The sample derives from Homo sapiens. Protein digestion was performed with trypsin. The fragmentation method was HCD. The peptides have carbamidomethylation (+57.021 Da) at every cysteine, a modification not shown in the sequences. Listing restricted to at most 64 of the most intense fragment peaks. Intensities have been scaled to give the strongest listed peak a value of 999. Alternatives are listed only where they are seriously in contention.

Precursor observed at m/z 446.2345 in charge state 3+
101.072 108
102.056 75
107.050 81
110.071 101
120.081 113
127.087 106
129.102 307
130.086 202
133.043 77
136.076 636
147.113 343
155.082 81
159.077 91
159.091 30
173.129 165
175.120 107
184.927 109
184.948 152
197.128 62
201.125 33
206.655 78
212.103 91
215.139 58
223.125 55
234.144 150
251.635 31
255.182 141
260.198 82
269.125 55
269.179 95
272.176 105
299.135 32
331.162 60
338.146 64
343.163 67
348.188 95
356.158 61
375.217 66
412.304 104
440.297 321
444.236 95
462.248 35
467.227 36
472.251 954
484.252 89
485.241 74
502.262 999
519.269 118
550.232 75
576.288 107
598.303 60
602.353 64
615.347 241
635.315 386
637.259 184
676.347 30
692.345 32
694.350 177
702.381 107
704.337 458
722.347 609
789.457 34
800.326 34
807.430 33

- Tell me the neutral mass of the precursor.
  1335.682 Da, obtained as 3 × (m/z − 1.00728).

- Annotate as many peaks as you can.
  y1	147.113
y2	234.144
y3	348.188
y4 2+	223.125
y5	502.262
y5 2+	251.635
y6	615.347
y7	702.381
b4	472.251
b5	635.315
b6	722.347
y1-H2O	129.102
y1-NH3	130.086
y3-NH3	331.162
y5-H2O	484.252
b2-NH3 2+	127.087
b6-H2O	704.337
a6	694.350
int(GP)	155.082
int(LS-CO)	173.129
int(LS)	201.125
int(PN)	212.103
int(GPN)	269.125
int(PNS)	299.135
int(GPNS)	356.158
imm. Y	136.076

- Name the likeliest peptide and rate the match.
  RLSDYSIGPNSK (confidence 99%)
Further peaks fit a co-eluting peptide: RFASGGCDNLIK (3+), giving y2 260.198, b4 462.248, b5 519.269, b6 576.288, y5 602.353